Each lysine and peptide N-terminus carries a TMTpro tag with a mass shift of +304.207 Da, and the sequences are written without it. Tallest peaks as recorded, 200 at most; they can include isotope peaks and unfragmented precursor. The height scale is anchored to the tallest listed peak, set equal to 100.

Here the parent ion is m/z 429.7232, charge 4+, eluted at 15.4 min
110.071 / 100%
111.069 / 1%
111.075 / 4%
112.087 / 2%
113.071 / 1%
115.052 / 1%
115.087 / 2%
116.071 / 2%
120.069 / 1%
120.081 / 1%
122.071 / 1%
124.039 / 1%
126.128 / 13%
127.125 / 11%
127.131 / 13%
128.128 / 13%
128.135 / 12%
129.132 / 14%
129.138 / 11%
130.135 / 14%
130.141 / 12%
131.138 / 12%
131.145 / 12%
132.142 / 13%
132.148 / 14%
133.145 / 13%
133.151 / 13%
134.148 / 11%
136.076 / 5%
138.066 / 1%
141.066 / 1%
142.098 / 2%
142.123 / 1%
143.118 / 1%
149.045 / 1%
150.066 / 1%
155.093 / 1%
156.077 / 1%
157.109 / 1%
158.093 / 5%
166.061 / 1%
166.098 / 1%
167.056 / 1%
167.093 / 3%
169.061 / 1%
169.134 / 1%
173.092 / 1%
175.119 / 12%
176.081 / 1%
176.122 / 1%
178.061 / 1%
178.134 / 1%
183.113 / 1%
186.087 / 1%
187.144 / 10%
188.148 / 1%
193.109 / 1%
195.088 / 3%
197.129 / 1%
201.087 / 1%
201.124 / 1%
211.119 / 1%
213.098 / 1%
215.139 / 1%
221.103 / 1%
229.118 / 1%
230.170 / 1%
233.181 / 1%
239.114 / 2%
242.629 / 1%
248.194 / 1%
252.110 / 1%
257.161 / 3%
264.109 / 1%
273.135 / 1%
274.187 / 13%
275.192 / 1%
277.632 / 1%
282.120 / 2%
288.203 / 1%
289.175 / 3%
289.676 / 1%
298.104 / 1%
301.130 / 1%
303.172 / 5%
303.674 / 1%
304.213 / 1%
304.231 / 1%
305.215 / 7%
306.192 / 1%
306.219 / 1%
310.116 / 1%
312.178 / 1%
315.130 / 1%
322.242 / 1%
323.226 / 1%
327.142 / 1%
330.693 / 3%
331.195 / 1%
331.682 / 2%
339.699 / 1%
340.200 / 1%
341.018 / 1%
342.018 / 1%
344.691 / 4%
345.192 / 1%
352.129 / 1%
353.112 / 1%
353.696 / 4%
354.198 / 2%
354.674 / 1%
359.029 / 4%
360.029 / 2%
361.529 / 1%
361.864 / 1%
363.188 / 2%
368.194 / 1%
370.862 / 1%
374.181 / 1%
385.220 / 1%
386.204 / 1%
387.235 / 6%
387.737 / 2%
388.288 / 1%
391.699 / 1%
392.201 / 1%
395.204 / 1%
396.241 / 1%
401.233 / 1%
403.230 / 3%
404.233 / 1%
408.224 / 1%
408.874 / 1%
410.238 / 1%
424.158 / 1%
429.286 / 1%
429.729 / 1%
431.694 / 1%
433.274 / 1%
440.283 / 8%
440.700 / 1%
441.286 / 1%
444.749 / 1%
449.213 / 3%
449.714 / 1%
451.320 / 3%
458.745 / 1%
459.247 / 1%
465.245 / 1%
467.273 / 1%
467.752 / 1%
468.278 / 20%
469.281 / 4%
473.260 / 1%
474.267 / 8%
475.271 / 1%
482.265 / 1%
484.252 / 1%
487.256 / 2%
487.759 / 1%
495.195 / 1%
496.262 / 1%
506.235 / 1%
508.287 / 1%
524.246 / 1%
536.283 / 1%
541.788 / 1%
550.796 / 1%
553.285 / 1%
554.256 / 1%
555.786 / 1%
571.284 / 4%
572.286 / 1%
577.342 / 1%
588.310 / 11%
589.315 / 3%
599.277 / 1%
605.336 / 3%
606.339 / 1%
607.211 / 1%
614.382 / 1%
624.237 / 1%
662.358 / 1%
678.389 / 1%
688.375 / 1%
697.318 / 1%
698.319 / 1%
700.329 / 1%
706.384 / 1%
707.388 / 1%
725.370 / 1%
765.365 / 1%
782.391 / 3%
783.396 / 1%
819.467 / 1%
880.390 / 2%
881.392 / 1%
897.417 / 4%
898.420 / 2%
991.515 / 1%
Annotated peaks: 175.119 y1 +R | 274.187 y2 +V | 403.230 y3 +E | 474.267 y4 +A | 588.310 y5 +N | 725.370 y6 +H | 363.188 y6++ | 782.391 y7 +G | 391.699 y7++ | 897.417 y8 +N[Deamidated] | 449.213 y8++ | 468.278 b1 +Y | 605.336 b2 +H | 303.172 b2++ | 706.384 b3 +T | 353.696 b3++ | 819.467 b4 +I | 410.238 b4++ | 467.752 b5++ +N[Deamidated] | 991.515 b6 +G | 496.262 b6++ | 157.109 y1-H2O | 158.093 y1-NH3 | 257.161 y2-NH3 | 385.220 y3-H2O | 386.204 y3-NH3 | 571.284 y5-NH3 | 354.674 y6-NH3++ | 765.365 y7-NH3 | 880.390 y8-NH3 | 440.700 y8-NH3++ | 688.375 b3-H2O | 344.691 b3-H2O++ | 401.233 b4-H2O++ | 458.745 b5-H2O++ | 487.256 b6-H2O++ | 555.786 b7-H2O++ | 440.283 a1 | 577.342 a2 | 678.389 a3 | 167.093 internal GH-CO | 173.092 internal AE-CO | 186.087 internal NA | 187.144 internal TI-CO | 195.088 internal GH | 197.129 internal TI-H2O | 201.087 internal AE | 201.124 internal IN[Deamidated]-CO | 211.119 internal HT-CO | 215.139 internal TI | 221.103 internal HT-H2O | 229.118 internal IN[Deamidated] | 239.114 internal HT | 252.110 internal HN | 310.116 internal N[Deamidated]GH | 315.130 internal NAE | 424.158 internal N[Deamidated]GHN | 110.071 imm H | 112.087 imm R-NH3 | 136.076 imm Y | 305.215 intact tag | 126.128 reporter ion | 127.125 reporter ion | 127.131 reporter ion | 128.128 reporter ion | 128.135 reporter ion | 129.132 reporter ion | 129.138 reporter ion | 130.135 reporter ion | 130.141 reporter ion | 131.138 reporter ion | 131.145 reporter ion | 132.142 reporter ion | 132.148 reporter ion | 133.145 reporter ion | 133.151 reporter ion | 134.148 reporter ion | 111.075 imm H 13C | 176.122 y1 13C | 188.148 internal TI-CO 13C | 275.192 y2 13C | 303.674 b2++ 13C | 306.219 intact tag 13C | 345.192 b3-H2O++ 13C | 354.198 b3++ 13C | 392.201 y7++ 13C | 404.233 y3 13C | 441.286 a1 13C | 449.714 y8++ 13C | 459.247 b5-H2O++ 13C | 469.281 b1 13C | 475.271 y4 13C | 487.759 b6-H2O++ 13C | 572.286 y5-NH3 13C | 589.315 y5 13C | 606.339 b2 13C | 707.388 b3 13C | 783.396 y7 13C | 881.392 y8-NH3 13C | 898.420 y8 13C
Peptide: YHTIN[Deamidated]GHNAEVR, secure, 99%
Modifications: deamidation on N5; Formula: C68[13C]7H115N21[15N]2O23; Calculated mass: 1714.8712 Da; Precursor mass error: -4.4 ppm; Cleavages seen: 11 of 11; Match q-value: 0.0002; Protein match: Heterogeneous nuclear ribonucleoproteins A2/B1 (HNRNPA2B1, P22626); Observed mass: 1714.864 Da

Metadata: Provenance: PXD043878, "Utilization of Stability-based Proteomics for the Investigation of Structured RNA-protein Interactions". Organism of origin: Homo sapiens. Recorded for this sample: strain: LNCaP; material: nuclear lysate. Enzyme used for proteolysis: trypsin. The mass spectrometer used was Orbitrap Exploris 480, with HCD as the fragmentation method.